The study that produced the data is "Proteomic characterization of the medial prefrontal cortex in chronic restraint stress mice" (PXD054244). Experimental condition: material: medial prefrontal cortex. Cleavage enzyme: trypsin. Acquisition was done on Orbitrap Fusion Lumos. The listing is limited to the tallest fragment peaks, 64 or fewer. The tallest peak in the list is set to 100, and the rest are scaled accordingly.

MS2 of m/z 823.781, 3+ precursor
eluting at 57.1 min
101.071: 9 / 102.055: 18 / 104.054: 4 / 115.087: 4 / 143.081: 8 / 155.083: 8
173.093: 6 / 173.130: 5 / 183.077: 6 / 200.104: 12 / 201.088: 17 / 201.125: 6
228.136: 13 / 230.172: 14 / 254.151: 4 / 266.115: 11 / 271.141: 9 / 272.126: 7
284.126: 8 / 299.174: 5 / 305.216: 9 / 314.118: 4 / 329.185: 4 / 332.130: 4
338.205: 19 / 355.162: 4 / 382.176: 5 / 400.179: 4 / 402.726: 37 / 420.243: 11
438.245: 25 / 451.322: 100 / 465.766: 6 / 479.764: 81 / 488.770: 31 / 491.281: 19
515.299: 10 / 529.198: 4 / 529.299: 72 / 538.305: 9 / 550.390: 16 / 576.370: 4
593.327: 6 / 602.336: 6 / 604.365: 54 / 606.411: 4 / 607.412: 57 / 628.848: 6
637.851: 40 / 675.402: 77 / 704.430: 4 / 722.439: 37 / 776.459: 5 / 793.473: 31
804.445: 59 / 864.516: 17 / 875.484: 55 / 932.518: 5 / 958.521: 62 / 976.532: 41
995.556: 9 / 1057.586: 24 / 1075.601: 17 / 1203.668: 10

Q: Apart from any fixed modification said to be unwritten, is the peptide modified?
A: Yes, record a TMTpro tag on the N-terminus and a TMTpro tag on K19.

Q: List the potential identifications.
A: (tmtpro)-DALAEATVQAAEMAADGVK(tmtpro), very strong

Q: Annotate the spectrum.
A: 101.071 (Imm-Q), 102.055 (Imm-E), 104.054 (Imm-M), 115.087 (int AA-CO), 143.081 (int AA), 155.083 (int AT-H2O), 173.093 (int AT), 173.130 (int TV-CO), 183.077 (int AE-H2O), 200.104 (int QA), 201.088 (int AE), 201.125 (int TV), 228.136 (int VQ), 271.141 (int QAA), 272.126 (int AEA), 299.174 (int VQA), 305.216 (intact tag), 314.118 (int AEM-H2O), 329.185 (int TVQ), 332.130 (int AEM), 420.243 (b1), 451.322 (y1), 491.281 (b2), 550.390 (y2), 576.370 (a3), 604.365 (b3), 607.412 (y3), 675.402 (b4), 704.430 (y4-H2O), 722.439 (y4), 793.473 (y5), 804.445 (b5), 864.516 (y6), 875.484 (b6), 958.521 (b7-H2O), 976.532 (b7), 995.556 (y7), 1057.586 (b8-H2O), 1075.601 (b8), 1203.668 (b9)

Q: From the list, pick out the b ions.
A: b1, b2, b3, b4, b5, b6, b7, b8 and b9.

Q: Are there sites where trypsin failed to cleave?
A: It has none.

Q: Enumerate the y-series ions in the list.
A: y1, y2, y3, y4, y5, y6 and y7.

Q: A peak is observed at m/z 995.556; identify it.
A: The ion at m/z 995.556 is y7, corresponding to the last 7 residues (MAADGVK), charge 1+.